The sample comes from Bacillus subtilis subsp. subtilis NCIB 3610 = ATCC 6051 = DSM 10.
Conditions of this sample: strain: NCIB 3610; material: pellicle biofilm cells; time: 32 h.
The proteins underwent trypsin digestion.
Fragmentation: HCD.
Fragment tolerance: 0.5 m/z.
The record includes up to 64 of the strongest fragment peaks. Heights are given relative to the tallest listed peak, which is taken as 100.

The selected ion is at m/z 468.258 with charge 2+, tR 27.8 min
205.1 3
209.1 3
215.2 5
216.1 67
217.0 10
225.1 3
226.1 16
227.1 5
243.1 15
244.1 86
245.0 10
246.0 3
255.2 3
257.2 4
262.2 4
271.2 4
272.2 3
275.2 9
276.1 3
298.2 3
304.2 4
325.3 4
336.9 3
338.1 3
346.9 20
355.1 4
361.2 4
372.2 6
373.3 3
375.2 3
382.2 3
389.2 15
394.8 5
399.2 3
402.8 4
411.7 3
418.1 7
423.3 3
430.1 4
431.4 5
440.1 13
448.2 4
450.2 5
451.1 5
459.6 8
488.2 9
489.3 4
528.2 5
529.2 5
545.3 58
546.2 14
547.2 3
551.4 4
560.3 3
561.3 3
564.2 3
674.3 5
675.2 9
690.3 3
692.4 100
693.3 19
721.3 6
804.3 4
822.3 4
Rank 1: GWFGVNKK (confidence 0.99)
Formula: C45H66N12O10
Monoisotopic mass: 934.5025 Da
Share of listed intensity explained: 68%
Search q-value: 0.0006
From protein: Protein translocase subunit SecDF (secDF, O32047)
Protein positions: 419-426
Measured neutral mass: 934.501 Da
Assigned peaks: 275.2: y2, 389.2: y3, 488.2: y4, 545.3: y5, 692.4: y6, 346.9: y6^2+, 440.1: y7^2+, 244.1: b2, 448.2: b4, 257.2: y2-18, 372.2: y3-17, 226.1: b2-18, 430.1: b4-18, 529.2: b5-18, 216.1: a2, 489.3: y4 M+1, 546.2: y5 M+1, 693.3: y6 M+1